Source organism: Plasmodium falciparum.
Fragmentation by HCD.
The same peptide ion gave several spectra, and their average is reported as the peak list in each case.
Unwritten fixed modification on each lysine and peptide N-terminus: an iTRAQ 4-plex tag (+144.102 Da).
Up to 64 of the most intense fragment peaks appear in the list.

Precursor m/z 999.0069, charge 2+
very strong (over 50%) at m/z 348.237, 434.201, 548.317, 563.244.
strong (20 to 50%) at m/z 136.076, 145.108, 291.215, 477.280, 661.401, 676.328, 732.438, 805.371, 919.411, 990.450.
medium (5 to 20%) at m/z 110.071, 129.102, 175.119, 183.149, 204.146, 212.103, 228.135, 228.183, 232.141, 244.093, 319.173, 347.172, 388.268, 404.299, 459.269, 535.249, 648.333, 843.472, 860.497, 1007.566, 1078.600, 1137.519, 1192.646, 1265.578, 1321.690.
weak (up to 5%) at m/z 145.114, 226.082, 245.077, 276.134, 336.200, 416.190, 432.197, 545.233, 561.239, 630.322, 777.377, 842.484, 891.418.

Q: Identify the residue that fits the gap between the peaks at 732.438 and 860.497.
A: Gap 128.059: glutamine (Q), residue mass 128.059.

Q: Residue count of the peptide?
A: Length: 16 residues.

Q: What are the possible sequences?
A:
  SSDEIENAFQALAEGK [0.99]

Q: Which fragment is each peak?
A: 563.244: b4, 434.201: b3, 348.237: y2, 548.317: y4, 291.215: y1, 676.328: b5, 477.280: y3, 805.371: b6, 732.438: y6, 661.401: y5, 990.450: b8, 919.411: b7, 145.108: intact tag, 1007.566: y8, 860.497: y7, 535.249: a4, 1078.600: y9, 459.269: y3-H2O, 232.141: b1, 1192.646: y10, 1321.690: y11, 843.472: y7-NH3, 648.333: a5, 244.093: EN internal, 1137.519: b9, 1265.578: b10, 347.172: AFQ internal, 204.146: a1, 319.173: b2, 416.190: b3-H2O, 777.377: a6, 276.134: FQ internal, 545.233: b4-H2O, 226.082: EN-H2O internal, 842.484: y7-H2O, 891.418: a7, 245.077: DE internal

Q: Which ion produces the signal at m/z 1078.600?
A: You are looking at y9 at m/z 1078.600, which corresponds to the last 9 residues (AFQALAEGK), charge 1+.

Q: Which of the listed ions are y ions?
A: y1, y2, y3, y4, y5, y6, y7, y8, y9, y10 and y11.

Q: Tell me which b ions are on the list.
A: b1, b2, b3, b4, b5, b6, b7, b8, b9 and b10.